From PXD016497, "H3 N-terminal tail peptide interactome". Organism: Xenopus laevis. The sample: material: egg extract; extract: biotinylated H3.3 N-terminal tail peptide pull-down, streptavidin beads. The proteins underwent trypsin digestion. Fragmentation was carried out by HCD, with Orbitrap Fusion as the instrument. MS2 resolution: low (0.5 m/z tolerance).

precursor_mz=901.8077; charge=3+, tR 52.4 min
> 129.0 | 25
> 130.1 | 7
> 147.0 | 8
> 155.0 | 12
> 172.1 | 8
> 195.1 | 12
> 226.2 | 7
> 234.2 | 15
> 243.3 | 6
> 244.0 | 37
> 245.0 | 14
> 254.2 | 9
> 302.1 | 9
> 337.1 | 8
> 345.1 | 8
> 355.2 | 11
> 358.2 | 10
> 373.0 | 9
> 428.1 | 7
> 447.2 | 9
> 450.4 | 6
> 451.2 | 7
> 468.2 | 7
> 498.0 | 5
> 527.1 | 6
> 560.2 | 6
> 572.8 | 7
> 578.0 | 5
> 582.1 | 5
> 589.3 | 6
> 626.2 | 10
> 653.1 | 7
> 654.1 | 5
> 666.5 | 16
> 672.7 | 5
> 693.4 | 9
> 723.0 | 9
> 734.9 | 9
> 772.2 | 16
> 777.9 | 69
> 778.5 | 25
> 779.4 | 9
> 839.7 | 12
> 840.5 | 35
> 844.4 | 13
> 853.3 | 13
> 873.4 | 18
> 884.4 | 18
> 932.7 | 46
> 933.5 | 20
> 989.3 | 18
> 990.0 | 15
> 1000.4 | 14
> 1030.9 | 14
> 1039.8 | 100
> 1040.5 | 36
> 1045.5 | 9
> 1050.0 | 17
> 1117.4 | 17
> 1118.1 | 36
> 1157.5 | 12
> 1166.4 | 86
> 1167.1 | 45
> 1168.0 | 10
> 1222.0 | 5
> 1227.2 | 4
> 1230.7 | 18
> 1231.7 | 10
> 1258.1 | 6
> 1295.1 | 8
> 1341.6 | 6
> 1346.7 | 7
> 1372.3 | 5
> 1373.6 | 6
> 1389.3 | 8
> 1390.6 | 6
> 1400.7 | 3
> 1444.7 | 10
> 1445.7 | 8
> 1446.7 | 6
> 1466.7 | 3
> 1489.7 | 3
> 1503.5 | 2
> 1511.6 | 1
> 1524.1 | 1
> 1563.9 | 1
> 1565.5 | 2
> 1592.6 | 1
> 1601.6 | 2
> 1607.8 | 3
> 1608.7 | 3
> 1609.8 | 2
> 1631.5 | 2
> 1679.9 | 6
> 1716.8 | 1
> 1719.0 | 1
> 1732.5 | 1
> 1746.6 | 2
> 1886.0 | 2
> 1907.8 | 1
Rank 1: AGDEPGVTLGQPHLSRQDLATLNVSK (confidence 0.99)
Mods: none | Chemical formula: C115H191N35O40 | Monoisotopic mass: 2702.3988 Da | Error: +0.9 ppm | Cleavages seen: 15 of 25 | Precursor neutral mass: 2702.401 Da | Stretches of unproven order: A1-G2, G10-Q11, P12-H13, S15-T21, N23-V24
Fragment matches: b2 129.0; y1 147.0; b3-H2O 226.2; y2 234.2; b3 244.0; a4 345.1; b4-H2O 355.2; b4 373.0; y4 447.2; b6 527.1; y5 560.2; b7 626.2; y12++ 666.5; y19+++ 693.4; y13++ 723.0; y22+++ 777.9; y15++ 839.7; b25+++ or y24-H2O+++ 853.3; y17++ 932.7; y18++ 989.3; y19++ 1039.8; y21++ 1118.1; y22++ 1166.4; y23++ 1230.7; y13 1444.7; y13 13C 1445.7